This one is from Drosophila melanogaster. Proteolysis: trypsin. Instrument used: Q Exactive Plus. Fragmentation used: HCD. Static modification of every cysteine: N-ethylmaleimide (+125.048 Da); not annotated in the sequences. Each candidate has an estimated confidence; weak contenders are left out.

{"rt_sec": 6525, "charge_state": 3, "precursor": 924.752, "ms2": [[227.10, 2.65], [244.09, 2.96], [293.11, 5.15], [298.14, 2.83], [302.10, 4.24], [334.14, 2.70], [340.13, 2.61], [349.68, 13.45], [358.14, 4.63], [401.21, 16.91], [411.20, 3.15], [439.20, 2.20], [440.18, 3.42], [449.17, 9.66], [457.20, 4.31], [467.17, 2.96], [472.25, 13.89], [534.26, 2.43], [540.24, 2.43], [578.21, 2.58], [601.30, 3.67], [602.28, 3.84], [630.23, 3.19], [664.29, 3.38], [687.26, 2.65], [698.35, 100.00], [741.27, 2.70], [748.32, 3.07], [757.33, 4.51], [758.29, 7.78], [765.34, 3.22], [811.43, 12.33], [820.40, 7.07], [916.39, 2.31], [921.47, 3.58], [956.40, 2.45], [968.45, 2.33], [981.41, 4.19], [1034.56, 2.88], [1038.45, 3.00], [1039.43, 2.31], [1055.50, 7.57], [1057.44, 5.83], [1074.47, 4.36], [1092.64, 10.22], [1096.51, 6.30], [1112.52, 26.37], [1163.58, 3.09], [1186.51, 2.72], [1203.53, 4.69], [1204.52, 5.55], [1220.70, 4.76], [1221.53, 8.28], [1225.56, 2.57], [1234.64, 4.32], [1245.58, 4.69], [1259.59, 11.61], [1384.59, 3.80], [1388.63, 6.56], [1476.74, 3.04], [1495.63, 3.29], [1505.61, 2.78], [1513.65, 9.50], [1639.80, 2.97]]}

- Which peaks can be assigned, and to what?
  m/z 227.10: internal-PE
m/z 244.09: b2
m/z 293.11: internal-YE
m/z 298.14: internal-PEA
m/z 302.10: internal-GED
m/z 334.14: internal-EFG
m/z 340.13: b3-H2O
m/z 349.68: y6 2+
m/z 358.14: b3
m/z 401.21: y3
m/z 439.20: b4-H2O
m/z 440.18: b4-NH3
m/z 449.17: internal-FGED
m/z 457.20: b4
m/z 472.25: y4
m/z 540.24: b5-H2O
m/z 601.30: y5
m/z 698.35: y6
m/z 748.32: b13-H2O 2+
m/z 757.33: b13 2+
m/z 811.43: y7
m/z 956.40: b9-NH3
m/z 981.41: b17 2+
m/z 1055.50: y9
m/z 1057.44: b10-NH3
m/z 1074.47: b10
m/z 1112.52: y10
m/z 1186.51: b21 2+
m/z 1203.53: b11-H2O
m/z 1204.52: b11-NH3
m/z 1221.53: b11
m/z 1259.59: y11
m/z 1384.59: b12
m/z 1388.63: y12
m/z 1495.63: b13-H2O
m/z 1513.65: b13

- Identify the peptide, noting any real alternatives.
  ENNVTKDDGTFYEFGEDIPEAPER
Certainty: 99%

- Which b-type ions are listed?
  b2, b3, b4, b10, b11, b12, b13, b17 and b21.